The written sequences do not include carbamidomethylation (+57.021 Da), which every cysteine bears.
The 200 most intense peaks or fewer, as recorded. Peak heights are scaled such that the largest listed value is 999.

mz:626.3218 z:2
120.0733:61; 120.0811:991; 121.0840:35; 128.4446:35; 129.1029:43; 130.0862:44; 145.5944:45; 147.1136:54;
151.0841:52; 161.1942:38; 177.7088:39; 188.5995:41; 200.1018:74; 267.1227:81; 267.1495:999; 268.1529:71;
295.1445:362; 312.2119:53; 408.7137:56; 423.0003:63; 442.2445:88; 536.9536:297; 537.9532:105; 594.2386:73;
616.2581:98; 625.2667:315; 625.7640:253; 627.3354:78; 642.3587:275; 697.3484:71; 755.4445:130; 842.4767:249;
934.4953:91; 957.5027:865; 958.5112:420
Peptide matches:
1) FFN[+0.9840]SLSLHASK (prob. 0.99)
Modified residues: deamidation on N3; Elemental formula: C58H86N14O17; Theoretical neutral mass: 1250.6295 Da; Explained intensity: 70%; Cleavages seen: 6 of 10; From protein: Conserved oligomeric Golgi complex subunit 6 (COG6, Q9Y2V7); Protein positions: 414-424; Precursor neutral mass: 1250.629 Da
Assignments:
147.1136 y(1) +K
442.2445 y(4) +HAS
642.3587 y(6) +SL
755.4445 y(7) +L
842.4767 y(8) +S
957.5027 y(9) +N[+0.9840]
295.1445 b(2) +FF
129.1029 y(1)-18
130.0862 y(1)-17
267.1495 a(2)
120.0811 imm. F
121.0840 imm. F+i
268.1529 a(2)+i
958.5112 y(9)+i

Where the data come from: Sampled organism(s): Homo sapiens. Fragmentation by HCD.